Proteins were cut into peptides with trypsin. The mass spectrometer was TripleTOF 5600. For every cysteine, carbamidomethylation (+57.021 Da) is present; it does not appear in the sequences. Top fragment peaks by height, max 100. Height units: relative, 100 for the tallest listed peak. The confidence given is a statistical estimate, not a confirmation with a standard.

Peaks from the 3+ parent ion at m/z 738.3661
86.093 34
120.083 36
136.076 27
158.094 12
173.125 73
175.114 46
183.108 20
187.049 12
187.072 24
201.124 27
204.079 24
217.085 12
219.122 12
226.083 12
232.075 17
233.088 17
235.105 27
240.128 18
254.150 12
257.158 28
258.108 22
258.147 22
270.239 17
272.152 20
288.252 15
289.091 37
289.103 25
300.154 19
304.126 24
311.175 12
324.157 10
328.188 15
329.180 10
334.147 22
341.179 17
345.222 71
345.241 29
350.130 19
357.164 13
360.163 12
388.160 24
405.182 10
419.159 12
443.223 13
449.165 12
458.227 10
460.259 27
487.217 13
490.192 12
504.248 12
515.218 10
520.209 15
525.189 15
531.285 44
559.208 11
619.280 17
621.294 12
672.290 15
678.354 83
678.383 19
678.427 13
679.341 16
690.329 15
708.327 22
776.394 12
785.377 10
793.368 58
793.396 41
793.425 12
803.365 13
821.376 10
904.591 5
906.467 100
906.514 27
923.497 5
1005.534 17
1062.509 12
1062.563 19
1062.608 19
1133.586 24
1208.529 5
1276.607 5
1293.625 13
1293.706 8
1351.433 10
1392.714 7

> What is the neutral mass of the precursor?
Result 2212.076 Da; calc: (m/z − 1.00728) × 3.

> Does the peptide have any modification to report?
No modifications to list.

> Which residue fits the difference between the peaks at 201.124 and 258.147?
Gap of 57.023 observed, consistent with residue mass 57.021 for glycine (G).

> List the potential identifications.
SLGEYSALVCAGVIDFADAVR
Certainty: high

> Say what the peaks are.
* 120.083 = F immonium
* 136.076 = Y immonium
* 158.094 = y1-NH3
* 173.125 = a2
* 187.072 = GE internal
* 201.124 = b2
* 204.079 = CA-CO internal
* 232.075 = CA internal
* 257.158 = y2-NH3
* 258.108 = ADA internal
* 258.147 = b3
* 300.154 = LGE internal
* 328.188 = VID internal
* 345.222 = y3
* 443.223 = y4-NH3
* 449.165 = DFAD internal
* 460.259 = y4
* 531.285 = y5
* 619.280 = b6-H2O
* 678.354 = y6
* 708.327 = b7
* 793.396 = y7
* 906.467 = y8
* 1005.534 = y9
* 1062.509 = b10-H2O
* 1062.563 = y10
* 1133.586 = y11
* 1276.607 = y12-NH3
* 1293.625 = y12
* 1392.714 = y13